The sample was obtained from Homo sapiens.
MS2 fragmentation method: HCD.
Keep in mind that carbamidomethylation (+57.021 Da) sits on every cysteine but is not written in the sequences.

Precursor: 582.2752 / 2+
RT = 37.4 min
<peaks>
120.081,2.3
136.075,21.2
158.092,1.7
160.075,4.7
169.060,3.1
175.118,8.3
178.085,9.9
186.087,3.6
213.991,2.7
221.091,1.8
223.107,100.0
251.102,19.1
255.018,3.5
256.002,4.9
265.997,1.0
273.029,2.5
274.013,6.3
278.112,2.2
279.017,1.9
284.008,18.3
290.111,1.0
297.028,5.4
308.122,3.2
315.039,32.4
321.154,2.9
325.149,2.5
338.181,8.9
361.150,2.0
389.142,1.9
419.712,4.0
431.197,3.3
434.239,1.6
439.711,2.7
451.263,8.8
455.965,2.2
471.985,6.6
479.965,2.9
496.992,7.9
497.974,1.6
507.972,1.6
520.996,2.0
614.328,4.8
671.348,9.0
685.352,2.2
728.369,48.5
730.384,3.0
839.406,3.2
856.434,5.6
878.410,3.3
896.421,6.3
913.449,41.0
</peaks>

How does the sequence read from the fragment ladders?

The 2+ precursor at m/z 582.2752 corresponds to a neutral mass of 1162.536 Da.

y series read C-terminus first; origin at water plus a proton (19.018):
y1 175.118: +156.100 = R
y2 338.181: +163.063 = Y
y3 451.263: +113.082 = L/I
y4 614.328: +163.065 = Y
y5 671.348: +57.020 = G
y6 728.369: +57.021 = G
y7 856.434: +128.065 = Q
y8 913.449: +57.015 = G
Intact peptide (MH+) less the final y ion: 250.09 = possibly S + Y (order not shown)

b ladder (N-terminus first), start = proton (1.007):
b2 251.102: +250.095 = possibly S + Y (order not shown)
b3 308.122: +57.020 = G

So far the sequence reads <250.095>GQGGYLYR, with masses in place of the unread parts. Leu and Ile weigh the same, so both are written L.

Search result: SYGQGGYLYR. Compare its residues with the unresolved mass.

250.095 = SY (calculated 250.095)
Calculated mass 1162.541 Da; observed 1162.536 Da.

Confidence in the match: secure, 99%
Interpreted peaks: immonium Y (136.075), y1-NH3 (158.092), y1 (175.118), GQ internal (186.087), YG internal (221.091), a2 (223.107), b2 (251.102), GGY internal (278.112), b3-H2O (290.111), b3 (308.122), y2-NH3 (321.154), y2 (338.181), y3-NH3 (434.239), y3 (451.263), y4 (614.328), y5 (671.348), y6 (728.369), y7-NH3 (839.406), y7 (856.434), y8-NH3 (896.421), y8 (913.449)